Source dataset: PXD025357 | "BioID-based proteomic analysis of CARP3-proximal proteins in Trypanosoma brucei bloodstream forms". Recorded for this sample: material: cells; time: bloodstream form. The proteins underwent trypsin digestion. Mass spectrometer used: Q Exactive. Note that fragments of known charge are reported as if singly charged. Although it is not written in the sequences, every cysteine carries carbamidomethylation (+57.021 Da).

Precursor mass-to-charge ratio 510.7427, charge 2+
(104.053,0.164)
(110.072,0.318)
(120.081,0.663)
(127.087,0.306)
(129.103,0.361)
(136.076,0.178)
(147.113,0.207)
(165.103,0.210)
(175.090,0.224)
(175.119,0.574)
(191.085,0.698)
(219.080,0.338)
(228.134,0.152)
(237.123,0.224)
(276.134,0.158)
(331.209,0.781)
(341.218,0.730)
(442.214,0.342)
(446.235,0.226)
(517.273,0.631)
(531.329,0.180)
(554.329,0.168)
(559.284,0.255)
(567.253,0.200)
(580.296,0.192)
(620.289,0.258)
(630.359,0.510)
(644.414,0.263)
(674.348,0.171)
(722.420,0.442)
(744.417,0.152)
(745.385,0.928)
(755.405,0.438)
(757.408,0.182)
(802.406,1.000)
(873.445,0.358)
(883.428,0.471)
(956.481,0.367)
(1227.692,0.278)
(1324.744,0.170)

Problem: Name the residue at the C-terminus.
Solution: Arginine, R.

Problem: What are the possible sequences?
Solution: M[Oxidation]AGDLADGVR - 0.99

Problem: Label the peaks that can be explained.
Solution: 802.406 is y8, 745.385 is y7, 331.209 is y3, 191.085 is a2, 517.273 is y5, 175.119 is y1, 630.359 is y6, 873.445 is y9, 219.080 is b2, 446.235 is y4, 104.053 is imm M

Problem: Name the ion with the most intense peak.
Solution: The peak at m/z 802.406 is the ion y8, which here means the last 8 residues (GDLADGVR), charge 1+.